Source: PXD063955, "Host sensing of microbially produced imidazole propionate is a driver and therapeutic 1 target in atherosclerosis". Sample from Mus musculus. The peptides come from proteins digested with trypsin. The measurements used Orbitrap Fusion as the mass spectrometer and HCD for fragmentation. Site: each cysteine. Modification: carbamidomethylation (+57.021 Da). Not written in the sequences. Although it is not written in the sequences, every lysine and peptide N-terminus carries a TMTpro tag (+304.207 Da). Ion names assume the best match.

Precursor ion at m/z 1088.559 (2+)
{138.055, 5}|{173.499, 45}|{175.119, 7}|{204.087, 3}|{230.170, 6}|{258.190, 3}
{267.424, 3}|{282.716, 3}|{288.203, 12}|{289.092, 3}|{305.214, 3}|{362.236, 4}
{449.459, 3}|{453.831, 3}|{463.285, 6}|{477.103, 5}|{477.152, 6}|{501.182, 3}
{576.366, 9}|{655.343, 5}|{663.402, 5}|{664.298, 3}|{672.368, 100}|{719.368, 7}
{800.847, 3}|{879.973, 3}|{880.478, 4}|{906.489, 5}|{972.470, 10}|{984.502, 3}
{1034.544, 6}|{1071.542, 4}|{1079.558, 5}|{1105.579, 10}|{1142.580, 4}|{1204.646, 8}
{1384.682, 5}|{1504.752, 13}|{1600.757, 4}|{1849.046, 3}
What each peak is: 175.12 y1 +R; 288.20 y2 +L; 672.37 y6; 972.47 y10; 1071.54 y11 +V; 1142.58 y12 +A; 1384.68 y14 +NQ; 1600.76 y16 +SE; 362.24 b1 +G; 463.29 b2 +T; 576.37 b3 +I; 663.40 b4 +S; 906.49 b6 +EN; 1034.54 b7 +Q; 1105.58 b8 +A; 1204.65 b9 +V; 1504.75 b13; 655.34 y6-NH3; 1079.56 precursor-H2O++; 305.21 whole tag
Candidates, best first:
* GTISENQAVGAGDPASELR, 99%
Formula: C84[13C]7H151N25[15N]2O34 | Calculated monoisotopic mass: 2175.1092 Da | Backbone bonds with an ion: 12 of 18 | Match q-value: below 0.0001 | Protein match: dCTP pyrophosphatase 1 (Dctpp1, Q9QY93) | Protein positions: 147-165 | Observed mass: 2175.103 Da